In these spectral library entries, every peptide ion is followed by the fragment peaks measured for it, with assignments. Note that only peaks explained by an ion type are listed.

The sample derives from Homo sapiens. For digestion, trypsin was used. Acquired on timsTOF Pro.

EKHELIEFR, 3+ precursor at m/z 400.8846
240.14 (7) = b2-18
267.11 (4) = int HE
305.16 (16) = y2-17
322.19 (39) = y2
377.19 (17) = b3-18
395.21 (5) = b3
433.22 (19) = y3-18
451.23 (100) = y3
472.25 (32) = y7(2+)
506.24 (29) = b4-18
524.25 (15) = b4
546.31 (4) = y4-18
564.32 (55) = y4
619.32 (19) = b5-18
637.33 (13) = b5
677.41 (22) = y5
788.43 (7) = y6-18
806.44 (7) = y6
Posterior probability: 99%